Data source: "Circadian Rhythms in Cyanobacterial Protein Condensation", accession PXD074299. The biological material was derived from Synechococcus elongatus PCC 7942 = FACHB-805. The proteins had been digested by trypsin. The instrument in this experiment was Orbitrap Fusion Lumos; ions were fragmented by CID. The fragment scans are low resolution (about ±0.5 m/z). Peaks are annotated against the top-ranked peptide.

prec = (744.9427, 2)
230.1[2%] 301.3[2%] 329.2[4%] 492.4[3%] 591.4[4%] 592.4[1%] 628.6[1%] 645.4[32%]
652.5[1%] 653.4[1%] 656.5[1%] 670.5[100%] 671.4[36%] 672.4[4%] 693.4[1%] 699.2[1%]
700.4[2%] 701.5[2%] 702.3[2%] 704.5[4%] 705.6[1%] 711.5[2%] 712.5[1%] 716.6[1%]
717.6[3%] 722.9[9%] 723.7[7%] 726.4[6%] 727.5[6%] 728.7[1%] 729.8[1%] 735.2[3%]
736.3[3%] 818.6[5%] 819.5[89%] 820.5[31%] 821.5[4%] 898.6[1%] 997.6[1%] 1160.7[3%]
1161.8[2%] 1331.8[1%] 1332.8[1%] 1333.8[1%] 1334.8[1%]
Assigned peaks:
670.5,y_5+
819.5,b_5+
671.4,y_5+ iso1
820.5,b_5+ iso1
591.4,b_3+
329.2,b_1+
704.5,b_4+
1160.7,y_9+
492.4,b_2+
1161.8,y_9+ iso1
301.3,a_1+
592.4,b_3+ iso1
705.6,b_4+ iso1
Match: (tmt)-VYVIDPWVLR (firm, 99%)
Monoisotopic mass: 1487.8703 Da; Precursor error: +0.3 ppm; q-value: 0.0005; Neutral mass: 1487.871 Da; Order not fixed by the main ion series: P6-R10